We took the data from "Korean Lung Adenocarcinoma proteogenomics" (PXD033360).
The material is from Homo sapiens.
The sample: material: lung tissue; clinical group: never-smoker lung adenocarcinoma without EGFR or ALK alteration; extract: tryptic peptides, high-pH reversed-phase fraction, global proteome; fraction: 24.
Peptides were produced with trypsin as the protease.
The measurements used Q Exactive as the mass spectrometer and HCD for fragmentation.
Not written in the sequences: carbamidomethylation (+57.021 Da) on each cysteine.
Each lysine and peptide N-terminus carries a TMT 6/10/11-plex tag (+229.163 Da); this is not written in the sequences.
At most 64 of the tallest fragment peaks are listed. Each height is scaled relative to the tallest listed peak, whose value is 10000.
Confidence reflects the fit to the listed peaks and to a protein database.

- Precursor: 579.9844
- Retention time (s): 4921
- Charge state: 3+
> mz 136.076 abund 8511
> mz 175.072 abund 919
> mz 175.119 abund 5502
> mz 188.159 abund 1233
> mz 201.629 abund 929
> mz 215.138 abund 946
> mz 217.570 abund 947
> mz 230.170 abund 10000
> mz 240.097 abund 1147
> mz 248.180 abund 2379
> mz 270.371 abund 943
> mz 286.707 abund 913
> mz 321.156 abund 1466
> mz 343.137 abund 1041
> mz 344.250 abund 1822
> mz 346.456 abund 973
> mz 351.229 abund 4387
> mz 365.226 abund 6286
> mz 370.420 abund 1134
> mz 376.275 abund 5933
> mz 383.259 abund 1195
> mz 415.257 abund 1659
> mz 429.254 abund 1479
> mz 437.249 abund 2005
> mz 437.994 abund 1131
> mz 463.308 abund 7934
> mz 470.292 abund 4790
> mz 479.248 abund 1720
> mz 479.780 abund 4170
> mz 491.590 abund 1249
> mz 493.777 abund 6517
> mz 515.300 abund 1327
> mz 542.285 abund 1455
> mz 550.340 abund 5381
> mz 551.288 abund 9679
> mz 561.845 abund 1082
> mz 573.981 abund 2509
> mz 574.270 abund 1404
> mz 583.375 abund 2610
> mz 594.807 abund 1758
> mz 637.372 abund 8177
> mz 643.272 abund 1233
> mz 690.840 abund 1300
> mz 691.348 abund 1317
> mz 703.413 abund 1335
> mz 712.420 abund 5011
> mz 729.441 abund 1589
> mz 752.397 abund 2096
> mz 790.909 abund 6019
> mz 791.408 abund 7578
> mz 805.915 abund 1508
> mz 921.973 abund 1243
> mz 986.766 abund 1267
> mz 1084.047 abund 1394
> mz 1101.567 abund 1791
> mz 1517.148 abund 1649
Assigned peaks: 376.28 = y1, 463.31 = y2, 550.34 = y3, 637.37 = y4, 752.40 = y5, 729.44 = b4, 365.23 = b4²⁺, 429.25 = b5²⁺, 493.78 = b6²⁺, 1101.57 = b7, 551.29 = b7²⁺, 594.81 = b8²⁺, 470.29 = b2-NH3, 583.38 = b3-NH3, 712.42 = b4-NH3, 542.29 = b7-H2O²⁺, 573.98 = prec-H2O³⁺, 175.07 = internal SS, 215.14 = internal TL, 230.17 = intact tag
Best match: RTLEQEDSSSK (99%)
Mods: only the fixed ones | Chemical formula: C66[13C]8H126N18[15N]2O27 | Calculated monoisotopic mass: 1736.9310 Da | Error: +0.2 ppm | Explained intensity: 53% | Bond coverage: 7 of 10 | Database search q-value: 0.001 | Taxon: Homo sapiens | Order taken from the database: R1-E4